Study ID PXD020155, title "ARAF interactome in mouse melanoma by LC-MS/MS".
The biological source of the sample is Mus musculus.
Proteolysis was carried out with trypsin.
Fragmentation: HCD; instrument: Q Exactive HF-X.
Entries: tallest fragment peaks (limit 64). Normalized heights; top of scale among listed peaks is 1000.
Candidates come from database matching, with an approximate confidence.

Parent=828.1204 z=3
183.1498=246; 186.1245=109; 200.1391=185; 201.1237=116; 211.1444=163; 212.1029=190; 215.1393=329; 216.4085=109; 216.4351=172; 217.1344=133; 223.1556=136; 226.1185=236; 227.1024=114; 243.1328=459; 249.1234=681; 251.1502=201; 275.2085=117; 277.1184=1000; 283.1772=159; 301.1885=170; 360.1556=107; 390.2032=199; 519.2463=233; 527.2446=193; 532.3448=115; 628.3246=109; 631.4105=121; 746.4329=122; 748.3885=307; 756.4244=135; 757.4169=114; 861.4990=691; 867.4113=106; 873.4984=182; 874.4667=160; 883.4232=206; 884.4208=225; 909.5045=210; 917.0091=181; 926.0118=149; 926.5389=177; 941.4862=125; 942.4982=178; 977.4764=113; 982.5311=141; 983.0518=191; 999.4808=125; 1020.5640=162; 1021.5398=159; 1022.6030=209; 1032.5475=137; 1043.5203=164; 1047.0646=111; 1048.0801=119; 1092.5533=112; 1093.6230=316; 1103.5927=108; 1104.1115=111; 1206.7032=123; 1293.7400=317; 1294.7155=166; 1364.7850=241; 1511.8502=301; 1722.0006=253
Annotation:
mz,ion
275.21,y2 +KK
532.34,y4 +KE
631.41,y5 +V
746.43,y6 +D
909.50,y7 +Y
1022.60,y8 +L
1093.62,y9 +A
1206.70,y10 +L
1293.74,y11 +S
1364.79,y12 +A
1511.85,y13 +F
756.42,y13 2+
1722.00,y15 +PI
861.50,y15 2+
926.01,y16 2+ +E
1047.06,y18 2+ +EI
277.12,b2 +FE
390.20,b3 +I
519.25,b4 +E
917.01,y16-H2O 2+
249.12,a2
183.15,int. PI-CO
201.12,int. SL
211.14,int. PI
215.14,int. EI-CO
227.10,int. EP
243.13,int. EI
Proposed peptide: FEIEIEPIFASLALYDVKEKK
Confidence: near certain
Chemical formula: C118H184N24O34
Theoretical neutral mass: 2481.3407 Da
Error: -0.5 ppm
Intensity explained: 56%
Cleavages seen: 16 of 20
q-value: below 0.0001
Taxon: Mus musculus
Neutral mass: 2481.339 Da